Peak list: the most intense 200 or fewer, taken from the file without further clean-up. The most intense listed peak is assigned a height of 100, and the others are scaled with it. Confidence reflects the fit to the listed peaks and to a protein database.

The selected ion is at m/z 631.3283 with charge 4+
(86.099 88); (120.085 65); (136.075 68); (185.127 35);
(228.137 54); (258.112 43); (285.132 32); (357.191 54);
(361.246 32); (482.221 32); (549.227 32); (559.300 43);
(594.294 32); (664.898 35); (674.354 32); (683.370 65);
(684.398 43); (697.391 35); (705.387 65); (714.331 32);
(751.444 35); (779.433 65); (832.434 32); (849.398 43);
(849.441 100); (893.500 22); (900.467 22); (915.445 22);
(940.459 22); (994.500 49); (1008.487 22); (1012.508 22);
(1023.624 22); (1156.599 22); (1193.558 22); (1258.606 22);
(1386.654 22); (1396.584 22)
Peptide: LNVWVALLNLENMYGSQESLTK (confidence 60%)
Observed mass: 2521.284 Da
Peaks accounted for:
ion	m/z
imm. L/I	86.10
imm. Y	136.08
b2	228.14
y3	361.25
y6	705.39
y8	849.44
y9-H2O	994.50
y9	1012.51

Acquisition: Organism of origin: Homo sapiens. Sample details: material: induced pluripotent stem cells; strain: 32R1-P32. Proteolysis was carried out with trypsin. Data were collected on TripleTOF 5600.